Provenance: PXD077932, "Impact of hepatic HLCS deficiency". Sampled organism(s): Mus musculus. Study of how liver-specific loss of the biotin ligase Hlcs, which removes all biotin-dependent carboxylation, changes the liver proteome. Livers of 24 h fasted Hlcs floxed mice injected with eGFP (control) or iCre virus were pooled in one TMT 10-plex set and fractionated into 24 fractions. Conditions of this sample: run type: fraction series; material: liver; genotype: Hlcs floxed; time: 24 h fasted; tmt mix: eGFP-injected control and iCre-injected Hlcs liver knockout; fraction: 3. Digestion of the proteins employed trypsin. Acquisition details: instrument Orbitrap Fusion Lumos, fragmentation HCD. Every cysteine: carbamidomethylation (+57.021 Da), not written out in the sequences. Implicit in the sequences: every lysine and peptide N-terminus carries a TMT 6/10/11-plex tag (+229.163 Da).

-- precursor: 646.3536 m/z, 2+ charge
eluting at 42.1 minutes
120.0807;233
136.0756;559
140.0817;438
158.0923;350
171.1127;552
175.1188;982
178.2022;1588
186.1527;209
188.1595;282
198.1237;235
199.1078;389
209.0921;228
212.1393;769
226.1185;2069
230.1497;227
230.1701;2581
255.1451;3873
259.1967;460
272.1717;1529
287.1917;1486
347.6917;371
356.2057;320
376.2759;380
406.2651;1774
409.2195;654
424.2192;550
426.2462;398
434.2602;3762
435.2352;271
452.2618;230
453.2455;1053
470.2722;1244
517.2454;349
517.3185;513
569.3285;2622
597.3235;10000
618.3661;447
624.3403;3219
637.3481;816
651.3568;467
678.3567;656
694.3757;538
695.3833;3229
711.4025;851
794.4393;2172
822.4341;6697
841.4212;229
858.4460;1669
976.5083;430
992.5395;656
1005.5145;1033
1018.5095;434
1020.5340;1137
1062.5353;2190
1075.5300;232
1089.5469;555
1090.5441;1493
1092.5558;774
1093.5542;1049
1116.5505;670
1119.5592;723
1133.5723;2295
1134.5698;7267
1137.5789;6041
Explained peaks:
175.1188	y1
272.1717	y2
470.2722	y4
695.3833	y6
858.4460	y7
1005.5145	y8
287.1917	b1
434.2602	b2
597.3235	b3
694.3757	b4
822.4341	b5
1020.5340	b7
158.0923	y1-NH3
255.1451	y2-NH3
452.2618	y4-H2O
453.2455	y4-NH3
678.3567	y6-NH3
841.4212	y7-NH3
259.1967	a1
406.2651	a2
569.3285	a3
794.4393	a5
992.5395	a7
637.3481	parent-H2O^2
171.1127	internal PT-CO
198.1237	internal PQ-CO
199.1078	internal PT
226.1185	internal PQ
424.2192	internal PQPT
120.0807	imm F
136.0756	imm Y
230.1701	intact tag
Possible peptides:
1) GFYPQPTPR	99%
Modified residues: only the fixed ones | Chemical formula: C58[13C]4H91N14[15N]O15 | Calculated monoisotopic mass: 1290.6924 Da | Error: +0.2 ppm | Bonds covered: 7 of 8 | From protein: Estradiol 17-beta-dehydrogenase 2 (Hsd17b2, P51658) | Precursor neutral mass: 1290.693 Da | Order taken from the database: P6-T7